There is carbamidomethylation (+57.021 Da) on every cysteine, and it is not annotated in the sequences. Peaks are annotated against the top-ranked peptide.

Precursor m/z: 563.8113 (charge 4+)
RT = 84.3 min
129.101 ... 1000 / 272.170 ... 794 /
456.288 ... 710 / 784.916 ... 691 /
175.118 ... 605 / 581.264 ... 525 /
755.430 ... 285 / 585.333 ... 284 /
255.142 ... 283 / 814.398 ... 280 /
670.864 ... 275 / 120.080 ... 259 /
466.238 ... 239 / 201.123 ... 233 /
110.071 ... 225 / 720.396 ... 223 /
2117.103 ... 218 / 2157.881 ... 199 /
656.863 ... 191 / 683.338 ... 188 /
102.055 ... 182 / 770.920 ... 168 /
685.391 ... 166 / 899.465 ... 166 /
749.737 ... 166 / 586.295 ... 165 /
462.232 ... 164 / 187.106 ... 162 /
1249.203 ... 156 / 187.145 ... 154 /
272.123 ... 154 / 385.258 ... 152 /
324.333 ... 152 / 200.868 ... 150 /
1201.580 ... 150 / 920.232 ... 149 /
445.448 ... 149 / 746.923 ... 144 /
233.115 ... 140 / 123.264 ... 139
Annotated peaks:
175.12  y1
272.17  y2
385.26  y3
456.29  y4
585.33  y5
814.40  b8
720.40  b14 2+
784.92  b15 2+
255.14  y2-NH3
201.12  a2
272.12  int. AAE
102.06  Imm-E
First choice: IDGRGVTDIRTLAAEVEAIPR, probability 90%
PTMs: none
Error: -5.5 ppm
Intensity explained: 42%
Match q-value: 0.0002
Precursor neutral mass: 2251.216 Da
Stretches of unproven order: I1-D8, I9-A14

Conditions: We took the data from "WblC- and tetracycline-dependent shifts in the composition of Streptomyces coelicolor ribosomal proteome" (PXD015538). Sample: Streptomyces coelicolor A3(2). The study tests whether the antibiotic-responsive transcription factor WblC (WhiB7) changes the protein composition of ribosomes during tetracycline stress in Streptomyces coelicolor. 70S ribosome fractions from untreated wild type, tetracycline-treated wild type and tetracycline-treated ΔwblC cells were compared by label-free quantitative proteomics. Sample details: strain: A3(2); material: 70S ribosome fraction; genotype: wild type; treatment: untreated. The digesting enzyme was trypsin. Note that the data were acquired on Q Exactive with HCD fragmentation.